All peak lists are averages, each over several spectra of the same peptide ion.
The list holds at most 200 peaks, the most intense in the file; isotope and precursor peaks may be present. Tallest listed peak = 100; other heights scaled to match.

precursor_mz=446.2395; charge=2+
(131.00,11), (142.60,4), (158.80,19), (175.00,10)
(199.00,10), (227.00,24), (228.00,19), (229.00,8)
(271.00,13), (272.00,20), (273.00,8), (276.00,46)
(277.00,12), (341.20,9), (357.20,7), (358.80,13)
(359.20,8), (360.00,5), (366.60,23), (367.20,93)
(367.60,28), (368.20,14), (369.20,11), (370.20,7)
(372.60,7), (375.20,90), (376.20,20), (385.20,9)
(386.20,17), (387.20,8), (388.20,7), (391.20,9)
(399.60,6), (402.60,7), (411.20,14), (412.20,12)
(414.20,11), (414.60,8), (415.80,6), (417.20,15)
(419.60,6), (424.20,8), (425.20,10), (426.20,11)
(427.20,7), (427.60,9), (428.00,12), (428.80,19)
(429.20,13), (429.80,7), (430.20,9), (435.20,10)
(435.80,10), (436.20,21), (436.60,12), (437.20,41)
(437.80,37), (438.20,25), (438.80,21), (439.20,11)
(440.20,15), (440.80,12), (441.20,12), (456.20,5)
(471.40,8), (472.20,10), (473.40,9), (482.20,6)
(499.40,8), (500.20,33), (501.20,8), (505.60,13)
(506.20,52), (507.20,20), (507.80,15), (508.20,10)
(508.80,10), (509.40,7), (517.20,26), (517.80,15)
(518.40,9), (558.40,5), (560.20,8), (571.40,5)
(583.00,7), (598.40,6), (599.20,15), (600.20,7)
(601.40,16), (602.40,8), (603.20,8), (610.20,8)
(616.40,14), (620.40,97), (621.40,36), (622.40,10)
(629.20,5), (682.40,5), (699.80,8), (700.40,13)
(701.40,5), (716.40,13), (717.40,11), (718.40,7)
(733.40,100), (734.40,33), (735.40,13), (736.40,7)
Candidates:
* SALNMVTR [99%]
Matched peaks:
131.00 → a2
175.00 → y1
276.00 → y2
357.20 → y3-H2O
367.20 → y6++
375.20 → y3
376.20 → y3 isotope
386.20 → b4
437.20 → prec-H2O++
500.20 → b5-NH3
501.20 → b5-NH3 isotope
506.20 → y4
507.20 → y4 isotope
517.20 → b5
599.20 → b6-NH3
600.20 → b6-NH3 isotope
620.40 → y5
621.40 → y5 isotope
733.40 → y6
734.40 → y6 isotope

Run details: This sample is of Danio rerio origin. Fragmentation mode: CID. Fragment masses are of low resolution, good to about 0.5 m/z.